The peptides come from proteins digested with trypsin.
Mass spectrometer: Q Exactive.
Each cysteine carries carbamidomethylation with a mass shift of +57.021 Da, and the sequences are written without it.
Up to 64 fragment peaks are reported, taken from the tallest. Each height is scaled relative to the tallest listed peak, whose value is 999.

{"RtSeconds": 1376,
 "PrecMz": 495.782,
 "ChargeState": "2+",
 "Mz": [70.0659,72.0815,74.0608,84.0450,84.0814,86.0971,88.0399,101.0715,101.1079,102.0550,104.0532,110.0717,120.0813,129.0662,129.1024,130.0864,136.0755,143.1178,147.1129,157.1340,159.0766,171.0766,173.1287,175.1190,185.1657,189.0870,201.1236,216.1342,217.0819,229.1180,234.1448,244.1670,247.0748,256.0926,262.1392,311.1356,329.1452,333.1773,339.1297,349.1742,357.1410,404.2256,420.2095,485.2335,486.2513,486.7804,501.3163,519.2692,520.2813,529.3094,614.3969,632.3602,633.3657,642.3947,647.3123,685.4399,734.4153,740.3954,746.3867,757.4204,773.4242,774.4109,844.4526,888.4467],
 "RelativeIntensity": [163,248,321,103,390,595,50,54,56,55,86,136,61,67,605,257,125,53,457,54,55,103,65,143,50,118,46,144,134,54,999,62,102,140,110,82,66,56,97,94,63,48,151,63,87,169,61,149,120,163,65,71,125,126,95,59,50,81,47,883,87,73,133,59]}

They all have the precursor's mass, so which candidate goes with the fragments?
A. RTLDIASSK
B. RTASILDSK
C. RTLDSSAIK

B, which is RTASILDSK. Matches (b and y ions) = 4 for A, 7 for B and 2 for C.

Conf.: near certain
Fragment annotation: 234.14 y2, 757.42 b7, 129.10 y1-18, 86.10 Imm-L/I, 147.11 y1, 84.08 Imm-K-17, 74.06 Imm-T, 130.09 y1-17, 486.78 parent-18^2+, 529.31 b5, 216.13 y2-18, 844.45 b8, 642.39 b6, 349.17 y3, 740.40 b7-17, 173.13 int. SI-28, 614.40 a6, 501.32 a5, 101.11 Imm-K, 159.08 int. AS, 229.12 int. LD, 88.04 Imm-D, 201.12 int. SI